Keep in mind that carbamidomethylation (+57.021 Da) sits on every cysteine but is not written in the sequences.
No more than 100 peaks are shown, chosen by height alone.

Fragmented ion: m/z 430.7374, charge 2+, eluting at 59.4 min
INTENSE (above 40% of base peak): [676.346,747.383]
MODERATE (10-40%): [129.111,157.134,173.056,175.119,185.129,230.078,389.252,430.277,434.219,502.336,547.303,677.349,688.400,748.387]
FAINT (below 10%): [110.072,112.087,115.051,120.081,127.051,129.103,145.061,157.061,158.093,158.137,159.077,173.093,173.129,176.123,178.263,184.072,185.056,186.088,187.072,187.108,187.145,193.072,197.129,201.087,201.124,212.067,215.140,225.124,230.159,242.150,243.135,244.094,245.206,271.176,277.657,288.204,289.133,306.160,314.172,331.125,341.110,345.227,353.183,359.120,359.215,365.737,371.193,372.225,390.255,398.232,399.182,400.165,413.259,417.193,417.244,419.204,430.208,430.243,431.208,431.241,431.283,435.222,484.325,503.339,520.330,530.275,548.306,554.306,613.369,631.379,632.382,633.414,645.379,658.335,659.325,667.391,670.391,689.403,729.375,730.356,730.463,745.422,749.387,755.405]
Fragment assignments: 175.119 (y1+ +R); 306.160 (y2+ +M); 434.219 (y3+ +Q); 547.303 (y4+ +I); 676.346 (y5+ +E); 747.383 (y6+ +A); 185.129 (b2+ +IA); 314.172 (b3+ +E); 158.093 (y1-NH3+); 289.133 (y2-NH3+); 417.193 (y3-NH3+); 530.275 (y4-NH3+); 658.335 (y5-H2O+); 659.325 (y5-NH3+); 729.375 (y6-H2O+); 730.356 (y6-NH3+); 157.134 (a2+); 173.093 (int. AE-CO); 201.087 (int. AE); 215.140 (int. EI-CO); 225.124 (int. EI-H2O); 242.150 (int. IQ); 243.135 (int. EI); 353.183 (int. EIQ-H2O); 371.193 (int. EIQ); 112.087 (imm(R-NH3)); 158.137 (a2+ isotope); 176.123 (y1+ isotope); 435.222 (y3+ isotope); 548.306 (y4+ isotope); 677.349 (y5+ isotope); 748.387 (y6+ isotope); 749.387 (y6+ 2nd isotope)
Best match: IAEIQMR
Confidence: 0.99
Close rivals: nothing close
Calculated monoisotopic mass: 859.4586 Da | Share of listed intensity explained: 58% | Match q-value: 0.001 | Taxon: Rhizobium etli

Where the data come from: Organism: Rhizobium etli CFN 42. Sample details: strain: CFN42; material: free-living cells; setting: free-living culture; time: 6 h growth; medium: minimal medium with ammonium chloride and succinate. Proteolysis: trypsin. MS instrument: LTQ | fragmentation: HCD.